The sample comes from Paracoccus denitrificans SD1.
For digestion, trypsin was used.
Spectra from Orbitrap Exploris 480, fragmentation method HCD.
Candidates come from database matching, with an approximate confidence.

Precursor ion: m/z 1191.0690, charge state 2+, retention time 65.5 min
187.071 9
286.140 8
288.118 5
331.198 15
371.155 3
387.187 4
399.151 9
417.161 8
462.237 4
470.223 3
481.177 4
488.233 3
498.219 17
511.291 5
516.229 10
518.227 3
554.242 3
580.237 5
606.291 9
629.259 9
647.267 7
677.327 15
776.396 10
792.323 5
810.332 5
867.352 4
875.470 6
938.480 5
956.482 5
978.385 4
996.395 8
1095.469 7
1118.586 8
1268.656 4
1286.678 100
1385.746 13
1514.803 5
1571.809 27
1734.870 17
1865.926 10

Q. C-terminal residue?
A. K (lysine).

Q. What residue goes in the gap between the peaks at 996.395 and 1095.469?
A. A residue mass of 99.068, that of valine (V), matches the observed gap of 99.074.

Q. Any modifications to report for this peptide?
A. Negative.

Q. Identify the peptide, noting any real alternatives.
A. ETGEVMYGEVPAGSVVVAGSMPSK
ID confidence: 0.99

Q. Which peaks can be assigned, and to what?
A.
internal-GE: 187.071
internal-GEV: 286.140
b3: 288.118
y3: 331.198
internal-TGEV: 387.187
b4-H2O: 399.151
b4: 417.161
y4: 462.237
internal-MYGE: 481.177
a5: 488.233
b5-H2O: 498.219
b5: 516.229
y6: 606.291
b6-H2O: 629.259
b6: 647.267
y7: 677.327
y8: 776.396
b7-H2O: 792.323
b7: 810.332
b8: 867.352
y9: 875.470
b9-H2O: 978.385
b9: 996.395
b10: 1095.469
y12: 1118.586
y14-H2O: 1268.656
y14: 1286.678
y15: 1385.746
y17: 1571.809
y18: 1734.870
y19: 1865.926

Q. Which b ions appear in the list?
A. b3, b4, b5, b6, b7, b8, b9 and b10.

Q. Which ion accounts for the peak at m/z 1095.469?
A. m/z 1095.469 is labelled b10, which refers to the first 10 residues (ETGEVMYGEV), charge 1+.

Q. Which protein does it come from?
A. 2,3,4,5-tetrahydropyridine-2,6-dicarboxylate N-succinyltransferase (dapD, A1B507), residues 221 to 244.